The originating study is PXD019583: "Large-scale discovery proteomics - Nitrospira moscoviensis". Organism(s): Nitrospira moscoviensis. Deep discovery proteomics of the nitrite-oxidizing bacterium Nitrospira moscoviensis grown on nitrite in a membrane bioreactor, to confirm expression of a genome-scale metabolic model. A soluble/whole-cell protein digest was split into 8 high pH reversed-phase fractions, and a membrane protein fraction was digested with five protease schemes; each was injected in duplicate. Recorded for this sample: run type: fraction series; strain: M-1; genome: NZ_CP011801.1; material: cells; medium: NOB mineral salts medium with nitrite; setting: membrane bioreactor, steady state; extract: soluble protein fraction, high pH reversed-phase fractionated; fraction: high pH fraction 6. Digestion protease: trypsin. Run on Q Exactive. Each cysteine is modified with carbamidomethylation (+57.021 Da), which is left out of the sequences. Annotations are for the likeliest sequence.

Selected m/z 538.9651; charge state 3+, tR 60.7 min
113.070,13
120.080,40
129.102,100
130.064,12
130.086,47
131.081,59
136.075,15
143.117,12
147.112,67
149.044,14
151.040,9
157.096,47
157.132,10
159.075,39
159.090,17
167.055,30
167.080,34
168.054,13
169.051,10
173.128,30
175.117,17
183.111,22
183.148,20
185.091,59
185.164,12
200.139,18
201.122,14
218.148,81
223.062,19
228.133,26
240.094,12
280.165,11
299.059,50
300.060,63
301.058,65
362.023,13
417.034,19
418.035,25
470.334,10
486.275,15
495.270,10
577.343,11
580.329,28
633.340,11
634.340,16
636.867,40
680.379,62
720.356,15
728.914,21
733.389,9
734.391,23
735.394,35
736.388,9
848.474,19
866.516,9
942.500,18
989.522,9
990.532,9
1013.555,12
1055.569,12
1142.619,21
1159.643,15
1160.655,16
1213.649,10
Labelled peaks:
ion	m/z
y1 +K	147.112
y2 +A	218.148
y6	720.356
y8 +LR	989.522
y8++	495.270
y10 +GL	1159.643
y10++	580.329
y11++ +L	636.867
y12++ +S	680.379
y13++ +P	728.914
b2 +AS	159.075
y1-H2O	129.102
y1-NH3	130.086
y2-H2O	200.139
y2-NH3	201.122
y8-H2O++	486.275
y10-NH3	1142.619
a2	131.081
a3	228.133
imm F	120.080
y8 iso1	990.532
y10 iso1	1160.655
ID: ASPSLGLLRPEFEAK
Assignment confidence: secure, 99%
Molecular formula: C73H119N19O22
Explained intensity: 46%
Cleavages seen: 8 of 14
Protein match: Indole-3-glycerol phosphate synthase (trpC, A0A0K2GCM6)
Location: 61-75
Precursor neutral mass: 1613.873 Da
Residues whose order the peaks leave open: A1-S2, G6-L7, L8-R9, P10-E13